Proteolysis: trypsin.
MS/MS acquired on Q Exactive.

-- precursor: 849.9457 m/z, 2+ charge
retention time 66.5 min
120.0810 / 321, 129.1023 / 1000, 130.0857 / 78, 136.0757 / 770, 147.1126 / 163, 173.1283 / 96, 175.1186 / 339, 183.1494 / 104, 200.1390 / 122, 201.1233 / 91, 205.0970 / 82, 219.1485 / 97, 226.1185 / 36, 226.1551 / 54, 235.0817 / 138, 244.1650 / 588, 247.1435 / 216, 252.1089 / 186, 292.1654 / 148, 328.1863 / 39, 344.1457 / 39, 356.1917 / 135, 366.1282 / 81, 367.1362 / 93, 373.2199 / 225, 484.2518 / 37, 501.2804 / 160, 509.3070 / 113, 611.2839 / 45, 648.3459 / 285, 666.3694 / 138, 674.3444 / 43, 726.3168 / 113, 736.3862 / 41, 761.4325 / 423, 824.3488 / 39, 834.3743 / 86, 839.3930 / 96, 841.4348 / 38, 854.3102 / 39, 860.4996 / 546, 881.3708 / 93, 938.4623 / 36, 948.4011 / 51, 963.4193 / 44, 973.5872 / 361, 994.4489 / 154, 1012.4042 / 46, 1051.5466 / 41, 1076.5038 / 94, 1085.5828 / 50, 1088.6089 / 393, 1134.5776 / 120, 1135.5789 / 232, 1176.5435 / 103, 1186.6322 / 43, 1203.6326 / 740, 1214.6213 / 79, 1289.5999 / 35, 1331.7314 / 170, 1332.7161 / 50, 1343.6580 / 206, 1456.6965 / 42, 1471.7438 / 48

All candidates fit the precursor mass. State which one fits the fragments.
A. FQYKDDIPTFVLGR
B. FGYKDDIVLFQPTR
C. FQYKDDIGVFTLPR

B = FGYKDDIVLFQPTR. b and y ions matched: 1 for A, 17 for B and 1 for C.

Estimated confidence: 99%
Fragment ions:
120.0810: immonium F
136.0757: immonium Y
175.1186: y1
205.0970: b2
226.1185: internal QP
292.1654: internal YK
328.1863: internal DIV
344.1457: internal DDI
356.1917: y3-17
373.2199: y3
484.2518: y4-17
501.2804: y4
611.2839: b5
648.3459: y5
666.3694: y11^2+
726.3168: b6
761.4325: y6
839.3930: b7
841.4348: parent-17^2+
860.4996: y7
938.4623: b8
973.5872: y8
1051.5466: b9
1088.6089: y9
1203.6326: y10
1331.7314: y11